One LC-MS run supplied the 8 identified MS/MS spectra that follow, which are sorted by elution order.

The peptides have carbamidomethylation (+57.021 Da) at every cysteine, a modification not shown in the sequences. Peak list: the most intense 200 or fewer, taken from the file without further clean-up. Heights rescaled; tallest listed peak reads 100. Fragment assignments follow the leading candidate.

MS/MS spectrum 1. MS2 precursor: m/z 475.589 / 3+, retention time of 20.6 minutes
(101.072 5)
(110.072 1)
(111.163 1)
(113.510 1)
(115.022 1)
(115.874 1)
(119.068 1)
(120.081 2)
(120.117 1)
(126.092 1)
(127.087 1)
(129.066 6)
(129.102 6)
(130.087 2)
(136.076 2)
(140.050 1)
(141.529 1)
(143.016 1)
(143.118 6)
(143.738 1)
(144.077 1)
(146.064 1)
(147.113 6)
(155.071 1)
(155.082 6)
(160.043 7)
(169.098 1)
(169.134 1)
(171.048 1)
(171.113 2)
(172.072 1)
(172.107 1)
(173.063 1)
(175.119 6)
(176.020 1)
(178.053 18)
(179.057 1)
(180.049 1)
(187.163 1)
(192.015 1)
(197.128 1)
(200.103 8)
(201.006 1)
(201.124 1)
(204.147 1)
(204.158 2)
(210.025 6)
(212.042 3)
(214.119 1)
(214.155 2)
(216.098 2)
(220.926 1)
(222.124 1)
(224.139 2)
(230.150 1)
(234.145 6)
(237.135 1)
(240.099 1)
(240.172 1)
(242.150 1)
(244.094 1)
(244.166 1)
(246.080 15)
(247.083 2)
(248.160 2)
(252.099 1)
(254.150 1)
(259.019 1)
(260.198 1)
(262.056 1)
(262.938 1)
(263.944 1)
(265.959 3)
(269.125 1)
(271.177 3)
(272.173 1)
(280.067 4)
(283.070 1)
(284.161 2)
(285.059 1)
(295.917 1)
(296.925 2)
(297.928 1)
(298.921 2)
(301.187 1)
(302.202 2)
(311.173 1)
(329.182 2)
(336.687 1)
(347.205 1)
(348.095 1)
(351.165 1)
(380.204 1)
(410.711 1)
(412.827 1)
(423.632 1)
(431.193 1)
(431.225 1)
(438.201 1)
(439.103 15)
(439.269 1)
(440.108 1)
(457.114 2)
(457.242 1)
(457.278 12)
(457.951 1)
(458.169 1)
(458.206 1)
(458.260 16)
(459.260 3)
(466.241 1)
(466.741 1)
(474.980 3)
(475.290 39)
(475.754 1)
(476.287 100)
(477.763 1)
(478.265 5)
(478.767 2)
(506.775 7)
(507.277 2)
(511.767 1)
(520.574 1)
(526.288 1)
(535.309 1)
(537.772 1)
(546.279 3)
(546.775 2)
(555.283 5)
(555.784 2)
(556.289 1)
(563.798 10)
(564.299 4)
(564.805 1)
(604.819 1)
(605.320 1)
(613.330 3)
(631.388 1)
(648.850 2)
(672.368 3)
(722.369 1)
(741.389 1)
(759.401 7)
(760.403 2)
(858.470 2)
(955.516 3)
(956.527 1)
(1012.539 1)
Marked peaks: 563.80: y11^2 | 200.10: b3 | 759.40: y7 | 506.78: y10^2 | 129.07: b2 | 129.10: y1-H2O | 147.11: y1 | 101.07: a2 | 478.27: y9^2 | 555.28: y11-NH3^2 | 564.30: y11^2 M+1 | 955.52: y9 | 672.37: y6 | 613.33: y12^2 | 507.28: y10^2 M+1 | 555.78: y11-NH3^2 M+1 | 478.77: y9^2 M+1 | 248.16: y2 | 130.09: y1-NH3 | 858.47: y8 | 648.85: y13^2 | 284.16: int(PVS) | 760.40: y7 M+1 | 535.31: y5 | 242.15: int(AAV) | 1012.54: y10 | 254.15: int(GPV) | 604.82: y12-NH3^2 | 110.07: imm(H) | 269.13: int(NGP) | 556.29: y11-NH3^2 M+2 | 605.32: y12-NH3^2 M+1 | 380.20: y7^2 | 741.39: y7-H2O | 230.15: y2-H2O | 956.53: y9 M+1 | 336.69: y6^2 | 564.81: y11^2 M+2 | 172.11: a3
First choice: GAAVNGPVSHSSLTK
P(correct): 99%
Runners-up: n/a
Bonds covered: 11 of 14

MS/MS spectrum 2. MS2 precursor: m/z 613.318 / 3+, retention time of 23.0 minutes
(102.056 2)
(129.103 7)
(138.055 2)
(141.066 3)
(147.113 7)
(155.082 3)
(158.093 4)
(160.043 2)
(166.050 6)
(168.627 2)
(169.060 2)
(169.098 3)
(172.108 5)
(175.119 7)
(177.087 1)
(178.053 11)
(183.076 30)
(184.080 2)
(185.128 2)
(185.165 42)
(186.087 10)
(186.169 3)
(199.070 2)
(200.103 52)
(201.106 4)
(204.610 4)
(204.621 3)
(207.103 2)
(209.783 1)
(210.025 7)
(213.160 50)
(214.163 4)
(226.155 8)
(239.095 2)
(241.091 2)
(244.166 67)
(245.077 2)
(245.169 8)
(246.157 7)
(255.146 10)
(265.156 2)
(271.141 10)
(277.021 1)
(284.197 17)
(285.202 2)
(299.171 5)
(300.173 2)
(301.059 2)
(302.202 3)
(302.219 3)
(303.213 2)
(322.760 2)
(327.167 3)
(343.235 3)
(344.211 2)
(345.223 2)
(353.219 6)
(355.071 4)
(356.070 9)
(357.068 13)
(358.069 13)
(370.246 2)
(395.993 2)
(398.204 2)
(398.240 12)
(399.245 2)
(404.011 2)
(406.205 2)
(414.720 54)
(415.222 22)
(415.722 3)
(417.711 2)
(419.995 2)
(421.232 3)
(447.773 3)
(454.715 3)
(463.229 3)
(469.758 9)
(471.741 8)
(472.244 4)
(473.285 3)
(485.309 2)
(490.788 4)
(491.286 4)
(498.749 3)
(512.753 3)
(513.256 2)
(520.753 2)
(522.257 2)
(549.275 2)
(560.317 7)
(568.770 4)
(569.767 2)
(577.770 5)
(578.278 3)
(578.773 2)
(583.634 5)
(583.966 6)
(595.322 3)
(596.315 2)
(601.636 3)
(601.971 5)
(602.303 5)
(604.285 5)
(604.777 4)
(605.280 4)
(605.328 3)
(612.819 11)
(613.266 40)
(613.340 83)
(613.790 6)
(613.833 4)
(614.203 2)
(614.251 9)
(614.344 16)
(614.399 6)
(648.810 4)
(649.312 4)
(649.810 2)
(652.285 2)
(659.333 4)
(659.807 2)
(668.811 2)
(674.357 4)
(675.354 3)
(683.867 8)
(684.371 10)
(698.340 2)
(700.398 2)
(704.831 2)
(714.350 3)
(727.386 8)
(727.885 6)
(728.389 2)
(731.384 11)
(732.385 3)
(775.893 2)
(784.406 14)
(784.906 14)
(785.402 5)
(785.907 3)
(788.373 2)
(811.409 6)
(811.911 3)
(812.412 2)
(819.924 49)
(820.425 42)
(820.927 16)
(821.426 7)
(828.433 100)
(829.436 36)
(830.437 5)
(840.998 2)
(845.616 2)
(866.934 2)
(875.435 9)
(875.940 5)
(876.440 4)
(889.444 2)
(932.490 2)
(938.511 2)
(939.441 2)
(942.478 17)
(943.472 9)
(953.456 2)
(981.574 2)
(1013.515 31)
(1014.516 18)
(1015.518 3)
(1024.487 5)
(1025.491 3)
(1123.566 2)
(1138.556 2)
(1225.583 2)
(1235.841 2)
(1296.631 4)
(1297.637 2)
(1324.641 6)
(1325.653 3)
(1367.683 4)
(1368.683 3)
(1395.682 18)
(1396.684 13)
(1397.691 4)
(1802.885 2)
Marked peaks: 244.17: y2 | 200.10: b2 | 819.92: y16^2 | 820.43: y16^2 M+1 | 183.08: b2-NH3 | 820.93: y16^2 M+2 | 784.41: y15^2 | 784.91: y15^2 M+1 | 271.14: b3 | 684.37: y13^2 M+1 | 245.17: y2 M+1 | 226.16: y2-H2O | 727.39: y14^2 | 683.87: y13^2 | 147.11: y1 | 821.43: y16^2 M+3 | 129.10: y1-H2O | 811.41: y16-NH3^2 | 727.89: y14^2 M+1 | 172.11: a2 | 785.40: y15^2 M+2 | 604.29: b12-H2O^2 | 605.28: b12-NH3^2 M+1 | 201.11: b2 M+1 | 604.78: b12-NH3^2 | 811.91: y16-NH3^2 M+1 | 343.24: y3 | 785.91: y15^2 M+3 | 512.75: b10^2 | 1225.58: b12 | 700.40: y7 | 1138.56: b11 | 775.89: y15-NH3^2 | 728.39: y14^2 M+2 | 513.26: b10^2 M+1 | 812.41: y16-NH3^2 M+2 | 485.31: y5 | 668.81: b13-NH3^2 | 184.08: b2-NH3 M+1
First choice: AQANSPRPAMNSQAAVPK
P(correct): 99%
Runners-up: n/a
Bonds covered: 11 of 17
Probably mixed in: VLANPGNSQVAR/2 at m/z 613.34, with 175.12: y1 | 213.16: b2 | 246.16: y2 | 284.20: b3 | 345.22: y3 | 398.24: b4 | 473.29: y4 | 560.32: y5 | 674.36: y6 | 731.38: y7 | 828.43: y8 | 942.48: y9 | 1013.52: y10

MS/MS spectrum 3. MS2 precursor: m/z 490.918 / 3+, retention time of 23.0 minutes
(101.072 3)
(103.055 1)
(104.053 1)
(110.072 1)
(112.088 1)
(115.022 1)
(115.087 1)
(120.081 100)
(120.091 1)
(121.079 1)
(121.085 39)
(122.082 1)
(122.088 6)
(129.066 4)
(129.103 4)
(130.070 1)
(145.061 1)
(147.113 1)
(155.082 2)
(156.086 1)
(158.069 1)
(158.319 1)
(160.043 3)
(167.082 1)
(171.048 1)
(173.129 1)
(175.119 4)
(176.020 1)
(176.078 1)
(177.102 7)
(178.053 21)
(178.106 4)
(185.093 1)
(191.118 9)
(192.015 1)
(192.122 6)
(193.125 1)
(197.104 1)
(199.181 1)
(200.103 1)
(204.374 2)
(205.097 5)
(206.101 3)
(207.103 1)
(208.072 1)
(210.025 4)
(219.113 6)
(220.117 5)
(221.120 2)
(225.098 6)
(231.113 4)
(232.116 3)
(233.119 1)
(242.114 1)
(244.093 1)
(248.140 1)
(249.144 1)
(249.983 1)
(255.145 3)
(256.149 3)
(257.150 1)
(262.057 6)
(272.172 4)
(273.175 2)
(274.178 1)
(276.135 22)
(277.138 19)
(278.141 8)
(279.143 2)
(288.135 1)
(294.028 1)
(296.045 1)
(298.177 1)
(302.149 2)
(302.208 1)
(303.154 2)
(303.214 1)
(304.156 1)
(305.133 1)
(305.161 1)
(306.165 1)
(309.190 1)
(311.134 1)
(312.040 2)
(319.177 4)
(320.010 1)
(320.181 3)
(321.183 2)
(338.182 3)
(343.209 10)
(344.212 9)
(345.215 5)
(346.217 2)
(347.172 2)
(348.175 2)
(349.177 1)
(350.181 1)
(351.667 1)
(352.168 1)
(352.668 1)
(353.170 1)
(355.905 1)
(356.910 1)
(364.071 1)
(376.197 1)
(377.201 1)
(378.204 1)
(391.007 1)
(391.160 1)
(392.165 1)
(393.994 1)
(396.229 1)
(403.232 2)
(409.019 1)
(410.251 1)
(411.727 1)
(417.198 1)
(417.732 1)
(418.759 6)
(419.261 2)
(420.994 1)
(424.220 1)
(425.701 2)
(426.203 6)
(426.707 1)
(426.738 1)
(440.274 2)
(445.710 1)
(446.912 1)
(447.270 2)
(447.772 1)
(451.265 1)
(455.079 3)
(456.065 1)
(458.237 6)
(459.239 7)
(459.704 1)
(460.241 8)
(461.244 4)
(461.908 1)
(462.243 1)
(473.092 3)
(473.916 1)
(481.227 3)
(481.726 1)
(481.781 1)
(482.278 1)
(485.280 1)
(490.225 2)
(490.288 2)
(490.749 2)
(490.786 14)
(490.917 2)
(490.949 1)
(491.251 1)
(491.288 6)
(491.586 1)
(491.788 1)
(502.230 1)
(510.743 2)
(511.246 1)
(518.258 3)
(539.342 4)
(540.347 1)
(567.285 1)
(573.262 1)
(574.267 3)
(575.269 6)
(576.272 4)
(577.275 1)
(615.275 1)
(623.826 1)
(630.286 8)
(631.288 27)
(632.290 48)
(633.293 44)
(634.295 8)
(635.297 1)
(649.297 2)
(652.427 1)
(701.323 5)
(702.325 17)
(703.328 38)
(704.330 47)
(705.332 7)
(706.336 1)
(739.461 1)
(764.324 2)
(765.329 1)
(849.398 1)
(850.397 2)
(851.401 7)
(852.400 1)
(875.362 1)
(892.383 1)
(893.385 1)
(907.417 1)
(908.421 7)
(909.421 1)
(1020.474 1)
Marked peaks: 631.29: y5-H2O | 225.10: b2 | 175.12: y1 | 338.18: b3 | 101.07: imm(Q) | 518.26: y4 | 649.30: y5 | 764.32: y6 | 510.74: y8^2 | 403.23: y3 | 490.92: p^3 | 461.91: y11^3 | 567.29: y9^2 | 765.33: y6 M+1 | 462.24: y11^3 M+1 | 623.83: y10^2 | 892.38: y7 | 491.25: p^3 M+1 | 511.25: y8^2 M+1 | 875.36: y7-NH3 | 197.10: a2 | 411.73: b7^2 | 1020.47: y8 | 104.05: imm(M) | 451.27: b4 | 110.07: imm(H) | 112.09: imm(R-NH3) | 893.39: y7 M+1 | 502.23: y8-NH3^2 | 491.59: p^3 M+2
First choice: SHIIKQDMDVER
P(correct): 90%
Runners-up: n/a
Bonds covered: 10 of 11

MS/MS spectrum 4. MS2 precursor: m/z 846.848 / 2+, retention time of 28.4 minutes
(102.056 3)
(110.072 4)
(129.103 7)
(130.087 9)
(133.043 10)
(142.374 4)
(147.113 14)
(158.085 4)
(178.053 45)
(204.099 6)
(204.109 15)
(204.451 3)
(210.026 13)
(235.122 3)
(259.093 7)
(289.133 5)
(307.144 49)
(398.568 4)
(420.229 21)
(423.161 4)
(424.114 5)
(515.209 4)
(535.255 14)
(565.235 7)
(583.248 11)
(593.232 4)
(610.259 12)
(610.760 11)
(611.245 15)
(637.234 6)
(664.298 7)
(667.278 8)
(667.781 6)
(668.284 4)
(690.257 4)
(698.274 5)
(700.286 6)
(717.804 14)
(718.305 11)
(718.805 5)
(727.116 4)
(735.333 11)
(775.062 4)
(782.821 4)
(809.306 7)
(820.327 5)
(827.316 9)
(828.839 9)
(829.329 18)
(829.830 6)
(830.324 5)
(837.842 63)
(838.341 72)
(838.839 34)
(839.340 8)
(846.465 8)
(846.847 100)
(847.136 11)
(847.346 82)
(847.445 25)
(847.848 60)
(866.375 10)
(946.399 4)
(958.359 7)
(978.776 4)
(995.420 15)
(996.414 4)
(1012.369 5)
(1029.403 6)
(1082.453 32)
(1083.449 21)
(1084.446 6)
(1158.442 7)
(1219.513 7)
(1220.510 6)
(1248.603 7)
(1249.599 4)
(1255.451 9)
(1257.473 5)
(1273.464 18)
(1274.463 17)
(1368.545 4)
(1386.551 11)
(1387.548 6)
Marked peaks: 846.85: p^2 | 847.35: p^2 M+1 | 838.34: p-NH3^2 | 837.84: p-H2O^2 | 847.85: p^2 M+2 | 307.14: y2 | 838.84: p-NH3^2 M+1 | 1082.45: y9 | 1083.45: y9 M+1 | 420.23: y3 | 1273.46: b11 | 1274.46: b11 M+1 | 995.42: y8 | 611.25: b5 | 535.26: y4 | 717.80: y12^2 | 147.11: y1 | 610.26: y10^2 | 735.33: y6 | 1386.55: b12 | 610.76: y10^2 M+1 | 718.31: y12^2 M+1 | 583.25: a5 | 133.04: imm(C(cam)) | 866.38: y7 | 130.09: y1-NH3 | 827.32: b7 | 1255.45: b11-H2O | 667.28: y11^2 | 839.34: p-NH3^2 M+2 | 809.31: b7-H2O | 259.09: b2 | 664.30: y5 | 1219.51: y10 | 129.10: y1-H2O | 1158.44: b10 | 958.36: b8 | 667.78: y11^2 M+1 | 1084.45: y9 M+2 | 637.23: b11^2 | 1387.55: b12 M+1 | 1220.51: y10 M+1 | 1029.40: b9 | 718.81: y12^2 M+2 | 289.13: y2-H2O | 698.27: b6 | 1012.37: b9-NH3 | 668.28: y11^2 M+2 | 996.41: y8 M+1 | 1368.55: b12-H2O | 110.07: imm(H) | 593.23: b5-H2O | 102.06: a1
First choice: EETNHSEMAEDLCK
P(correct): 99%
Runners-up: n/a
Bonds covered: 12 of 13

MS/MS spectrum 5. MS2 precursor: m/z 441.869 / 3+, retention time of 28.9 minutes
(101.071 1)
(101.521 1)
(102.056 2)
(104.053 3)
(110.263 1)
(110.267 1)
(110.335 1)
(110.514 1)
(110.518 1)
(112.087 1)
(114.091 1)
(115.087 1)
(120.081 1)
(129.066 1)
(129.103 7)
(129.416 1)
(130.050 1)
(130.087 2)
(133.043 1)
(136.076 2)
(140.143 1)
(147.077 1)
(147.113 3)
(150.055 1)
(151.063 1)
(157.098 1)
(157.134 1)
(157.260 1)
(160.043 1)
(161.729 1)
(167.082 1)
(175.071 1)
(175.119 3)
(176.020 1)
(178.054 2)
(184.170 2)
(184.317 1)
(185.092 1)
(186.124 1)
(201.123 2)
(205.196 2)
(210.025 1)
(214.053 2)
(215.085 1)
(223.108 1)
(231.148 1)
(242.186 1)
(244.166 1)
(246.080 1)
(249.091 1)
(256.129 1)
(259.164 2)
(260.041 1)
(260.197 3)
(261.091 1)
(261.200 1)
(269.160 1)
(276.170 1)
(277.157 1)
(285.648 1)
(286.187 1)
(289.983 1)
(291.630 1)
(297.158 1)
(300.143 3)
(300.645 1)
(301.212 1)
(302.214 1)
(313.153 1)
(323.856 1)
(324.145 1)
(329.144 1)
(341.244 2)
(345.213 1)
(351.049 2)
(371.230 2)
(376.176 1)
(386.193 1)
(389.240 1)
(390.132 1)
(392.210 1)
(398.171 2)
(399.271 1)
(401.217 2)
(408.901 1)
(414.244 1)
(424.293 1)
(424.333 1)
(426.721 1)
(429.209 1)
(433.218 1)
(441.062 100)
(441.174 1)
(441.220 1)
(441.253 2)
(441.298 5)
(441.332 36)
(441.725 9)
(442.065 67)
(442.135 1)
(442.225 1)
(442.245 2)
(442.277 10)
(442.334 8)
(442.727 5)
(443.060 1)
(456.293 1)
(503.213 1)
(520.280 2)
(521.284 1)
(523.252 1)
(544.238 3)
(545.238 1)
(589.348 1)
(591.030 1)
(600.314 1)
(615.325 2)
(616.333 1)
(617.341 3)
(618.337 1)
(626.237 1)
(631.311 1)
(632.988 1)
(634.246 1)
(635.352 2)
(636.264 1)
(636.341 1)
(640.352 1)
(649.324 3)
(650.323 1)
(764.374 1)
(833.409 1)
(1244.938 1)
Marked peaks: 129.10: y1-H2O | 544.24: b5 | 649.32: y5 | 147.11: y1 | 104.05: imm(M) | 260.20: y2 | 520.28: y4 | 102.06: imm(E) | 130.09: y1-NH3 | 401.22: a4 | 371.23: y3-H2O | 631.31: y5-H2O | 390.13: int(EME) | 186.12: b2 | 389.24: y3 | 650.32: y5 M+1 | 261.20: y2 M+1 | 545.24: b5 M+1 | 521.28: y4 M+1 | 429.21: b4 | 297.16: b3-H2O | 242.19: y2-H2O
First choice: GKENDMEMEIK
P(correct): 99%
Runners-up: n/a
Bonds covered: 8 of 10

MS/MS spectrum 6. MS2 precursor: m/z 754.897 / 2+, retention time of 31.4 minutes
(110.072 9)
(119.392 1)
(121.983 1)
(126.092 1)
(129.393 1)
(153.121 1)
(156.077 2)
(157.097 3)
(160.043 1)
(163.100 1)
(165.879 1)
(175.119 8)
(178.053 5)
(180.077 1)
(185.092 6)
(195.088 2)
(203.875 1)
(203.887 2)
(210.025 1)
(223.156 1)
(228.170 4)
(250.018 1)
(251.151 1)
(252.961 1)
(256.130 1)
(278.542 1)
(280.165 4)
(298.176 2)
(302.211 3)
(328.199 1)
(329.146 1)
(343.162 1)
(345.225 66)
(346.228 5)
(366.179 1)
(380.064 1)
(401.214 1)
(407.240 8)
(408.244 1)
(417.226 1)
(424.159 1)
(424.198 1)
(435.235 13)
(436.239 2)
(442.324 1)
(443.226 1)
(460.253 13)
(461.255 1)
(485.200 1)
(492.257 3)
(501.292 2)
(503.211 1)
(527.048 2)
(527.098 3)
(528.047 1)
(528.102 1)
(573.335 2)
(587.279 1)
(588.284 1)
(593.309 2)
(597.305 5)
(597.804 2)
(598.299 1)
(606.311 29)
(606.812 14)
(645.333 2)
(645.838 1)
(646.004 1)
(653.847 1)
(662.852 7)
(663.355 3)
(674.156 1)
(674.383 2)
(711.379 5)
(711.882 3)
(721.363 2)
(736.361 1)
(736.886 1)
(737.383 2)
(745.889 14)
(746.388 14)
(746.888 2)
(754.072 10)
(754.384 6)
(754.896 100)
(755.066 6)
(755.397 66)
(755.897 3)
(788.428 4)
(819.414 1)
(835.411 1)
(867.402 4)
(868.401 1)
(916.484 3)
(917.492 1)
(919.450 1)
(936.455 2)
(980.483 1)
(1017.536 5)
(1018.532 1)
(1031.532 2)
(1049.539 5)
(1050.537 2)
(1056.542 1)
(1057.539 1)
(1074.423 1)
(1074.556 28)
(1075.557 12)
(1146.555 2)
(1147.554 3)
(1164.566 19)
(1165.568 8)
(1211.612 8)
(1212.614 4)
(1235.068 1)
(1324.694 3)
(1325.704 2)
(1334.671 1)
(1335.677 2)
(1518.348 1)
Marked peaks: 754.90: p^2 | 755.40: p^2 M+1 | 1074.56: b10 | 746.39: p-NH3^2 | 745.89: p-H2O^2 | 460.25: b3 | 435.24: y3 | 1075.56: b10 M+1 | 175.12: y1 | 1017.54: b9 | 1049.54: y10 | 492.26: y4 | 755.90: p^2 M+2 | 916.48: b8 | 436.24: y3 M+1 | 1050.54: y10 M+1 | 1031.53: y10-H2O | 1335.68: y12-NH3 | 746.89: p-NH3^2 M+1 | 593.31: y5 | 461.26: b3 M+1 | 1334.67: b12 | 443.23: b3-NH3 | 1056.54: b10-H2O | 1018.53: b9 M+1 | 1057.54: b10-H2O M+1 | 917.49: b8 M+1 | 417.23: y3-H2O
First choice: RRM[Oxidation]QTAGVTGYPR
P(correct): 85%
Runners-up: other, 15%
Bonds covered: 5 of 12

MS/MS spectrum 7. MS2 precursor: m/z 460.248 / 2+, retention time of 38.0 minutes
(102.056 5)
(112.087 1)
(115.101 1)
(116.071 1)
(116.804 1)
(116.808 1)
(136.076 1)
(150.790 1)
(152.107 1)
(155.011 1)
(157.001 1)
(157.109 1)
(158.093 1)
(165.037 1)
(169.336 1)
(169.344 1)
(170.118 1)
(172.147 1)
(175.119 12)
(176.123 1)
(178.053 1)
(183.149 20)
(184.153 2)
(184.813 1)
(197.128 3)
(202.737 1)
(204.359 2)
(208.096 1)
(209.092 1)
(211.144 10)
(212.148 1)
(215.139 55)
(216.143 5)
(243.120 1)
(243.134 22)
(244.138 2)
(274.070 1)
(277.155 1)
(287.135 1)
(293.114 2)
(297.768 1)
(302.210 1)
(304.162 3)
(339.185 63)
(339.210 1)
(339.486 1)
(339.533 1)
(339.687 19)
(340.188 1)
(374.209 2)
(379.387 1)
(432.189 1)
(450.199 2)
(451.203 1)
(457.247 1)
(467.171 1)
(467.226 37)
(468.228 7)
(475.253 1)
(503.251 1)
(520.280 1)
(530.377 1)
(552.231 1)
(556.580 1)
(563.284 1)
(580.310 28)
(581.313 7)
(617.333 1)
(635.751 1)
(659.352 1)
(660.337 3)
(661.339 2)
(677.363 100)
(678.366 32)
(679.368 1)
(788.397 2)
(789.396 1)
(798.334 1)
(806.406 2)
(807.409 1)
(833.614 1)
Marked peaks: 677.36: y5 | 339.19: y5^2 | 215.14: a2 | 467.23: y3 | 678.37: y5 M+1 | 580.31: y4 | 243.13: b2 | 183.15: int(PL-CO) | 175.12: y1 | 211.14: int(PL) | 581.31: y4 M+1 | 468.23: y3 M+1 | 102.06: imm(E) | 216.14: a2 M+1 | 304.16: y2 | 660.34: y5-NH3 | 788.40: y6-H2O | 184.15: int(PL-CO) M+1 | 450.20: y3-NH3 | 374.21: int(PLY) | 806.41: y6 | 293.11: int(YE) | 244.14: b2 M+1 | 661.34: y5-NH3 M+1 | 659.35: y5-H2O | 503.25: int(EPLY) | 136.08: imm(Y) | 807.41: y6 M+1 | 679.37: y5 M+2 | 789.40: y6-H2O M+1 | 212.15: int(PL) M+1 | 287.14: y2-NH3 | 563.28: y4-NH3 | 340.19: int(EPL) | 158.09: y1-NH3 | 176.12: y1 M+1 | 277.16: int(LY) | 112.09: imm(R-NH3) | 157.11: y1-H2O | 451.20: y3-NH3 M+1
First choice: LEPLYER
P(correct): 99%
Runners-up: n/a
Bonds covered: 6 of 6

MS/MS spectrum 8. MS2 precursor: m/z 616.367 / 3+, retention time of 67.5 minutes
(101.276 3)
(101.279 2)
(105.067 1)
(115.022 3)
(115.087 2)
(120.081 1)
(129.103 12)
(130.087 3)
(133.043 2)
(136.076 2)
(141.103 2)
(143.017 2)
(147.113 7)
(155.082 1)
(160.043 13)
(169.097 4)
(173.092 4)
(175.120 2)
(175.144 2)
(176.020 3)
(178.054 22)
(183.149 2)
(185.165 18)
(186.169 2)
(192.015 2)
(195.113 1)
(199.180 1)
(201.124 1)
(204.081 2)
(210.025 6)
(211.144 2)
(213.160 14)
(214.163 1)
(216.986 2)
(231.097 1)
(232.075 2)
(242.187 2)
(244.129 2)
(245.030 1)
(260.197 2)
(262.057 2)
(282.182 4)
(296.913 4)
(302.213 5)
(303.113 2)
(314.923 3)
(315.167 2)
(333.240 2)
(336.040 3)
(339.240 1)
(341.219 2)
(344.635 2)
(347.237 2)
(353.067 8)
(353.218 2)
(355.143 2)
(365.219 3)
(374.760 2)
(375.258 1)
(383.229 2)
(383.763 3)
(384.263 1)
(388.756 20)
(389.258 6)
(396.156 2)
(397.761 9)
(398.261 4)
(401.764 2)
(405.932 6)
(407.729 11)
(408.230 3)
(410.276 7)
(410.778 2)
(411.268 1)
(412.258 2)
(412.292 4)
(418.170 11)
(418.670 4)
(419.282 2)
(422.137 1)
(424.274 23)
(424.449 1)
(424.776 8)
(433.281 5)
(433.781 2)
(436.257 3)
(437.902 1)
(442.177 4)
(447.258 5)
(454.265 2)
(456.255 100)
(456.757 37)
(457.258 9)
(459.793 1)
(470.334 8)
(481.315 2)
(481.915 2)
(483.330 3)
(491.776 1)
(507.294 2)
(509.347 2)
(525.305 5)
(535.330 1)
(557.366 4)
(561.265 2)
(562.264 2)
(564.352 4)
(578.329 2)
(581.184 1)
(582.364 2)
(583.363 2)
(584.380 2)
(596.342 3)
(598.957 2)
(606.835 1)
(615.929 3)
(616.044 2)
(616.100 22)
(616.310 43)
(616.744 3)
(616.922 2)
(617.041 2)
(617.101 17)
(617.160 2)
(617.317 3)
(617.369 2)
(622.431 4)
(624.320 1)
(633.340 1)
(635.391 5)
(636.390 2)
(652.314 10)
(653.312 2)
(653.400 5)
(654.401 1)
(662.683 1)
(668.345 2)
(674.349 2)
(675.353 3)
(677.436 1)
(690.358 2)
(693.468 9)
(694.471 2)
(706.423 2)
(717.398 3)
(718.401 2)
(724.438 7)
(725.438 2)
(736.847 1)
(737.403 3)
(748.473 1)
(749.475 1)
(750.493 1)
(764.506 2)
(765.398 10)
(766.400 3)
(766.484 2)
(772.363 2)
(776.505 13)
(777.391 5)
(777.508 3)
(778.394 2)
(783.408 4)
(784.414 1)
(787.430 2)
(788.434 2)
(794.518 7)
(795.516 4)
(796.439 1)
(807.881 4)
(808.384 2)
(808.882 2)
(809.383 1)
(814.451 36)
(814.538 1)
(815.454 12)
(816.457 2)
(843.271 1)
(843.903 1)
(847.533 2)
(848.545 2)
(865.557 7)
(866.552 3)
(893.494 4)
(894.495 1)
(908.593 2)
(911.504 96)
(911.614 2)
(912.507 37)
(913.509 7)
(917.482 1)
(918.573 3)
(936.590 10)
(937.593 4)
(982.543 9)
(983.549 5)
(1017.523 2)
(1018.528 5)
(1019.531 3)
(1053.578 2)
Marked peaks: 456.26: y8^2 | 911.50: y8 | 912.51: y8 M+1 | 456.76: y8^2 M+1 | 814.45: y7 | 424.27: b9-H2O^2 | 388.76: b8-H2O^2 | 185.17: a2 | 213.16: b2 | 776.51: b8-H2O | 815.45: y7 M+1 | 129.10: y1-H2O | 407.73: y7^2 | 936.59: b10 | 652.31: int(PPCSPL) | 397.76: b8^2 | 457.26: y8^2 M+2 | 693.47: b7 | 982.54: y9 | 424.78: b9-H2O^2 M+1 | 470.33: y4 | 794.52: b8 | 147.11: y1 | 865.56: b9 | 913.51: y8 M+2 | 410.28: int(LKAP) | 389.26: b8-H2O^2 M+1 | 983.55: y9 M+1 | 433.28: b9^2 | 525.31: int(PLATAA) | 173.09: int(AT) | 398.26: b8^2 M+1 | 557.37: y5 | 795.52: b8 M+1 | 412.29: b4 | 442.18: int(PPCS) | 282.18: int(APL) | 893.49: y8-H2O | 169.10: int(AP) | 622.43: b6 | 937.59: b10 M+1 | 918.57: b10-H2O | 130.09: y1-NH3 | 408.23: y7^2 M+1 | 717.40: y6 | 777.51: b8-H2O M+1 | 347.24: b7^2 | 211.14: int(PL) | 694.47: b7 M+1 | 133.04: imm(C(cam)) | 718.40: y6 M+1 | 433.78: b9^2 M+1 | 816.46: y7 M+2 | 260.20: y2 | 186.17: a2 M+1 | 242.19: y2-H2O | 1053.58: y10 | 653.31: int(PPCSPL) M+1 | 183.15: int(PL-CO) | 454.27: int(PLATA) | 141.10: int(AP-CO) | 668.35: int(PCSPLL) | 315.17: int(ATAA) | 355.14: int(PPC) | 383.23: int(PLAT) | 908.59: a10 | 509.35: b5 | 353.22: int(APLA) | 244.13: int(ATA) | 459.79: b10-H2O^2 | 894.50: y8-H2O M+1 | 195.11: int(PP) | 214.16: b2 M+1 | 796.44: y7-H2O | 155.08: int(AT-H2O) | 491.78: y9^2
First choice: VLKAPLATAAPPCSPLLK
P(correct): 99%
Runners-up: n/a
Bonds covered: 14 of 17

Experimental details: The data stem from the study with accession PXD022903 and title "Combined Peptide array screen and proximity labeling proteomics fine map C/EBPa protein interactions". The sample under study is from Homo sapiens. NB4 cells grown with 1 mM biotin and doxycycline for 24 h, RIPA lysis, neutravidin-agarose pulldown, LysC/trypsin digestion, C18 stage tips; Easy-nLC1200, 2 h C18 gradient, Q Exactive HF-X, DDA top20, label-free quantification. The proteins had been digested by trypsin. Acquired with HCD fragmentation.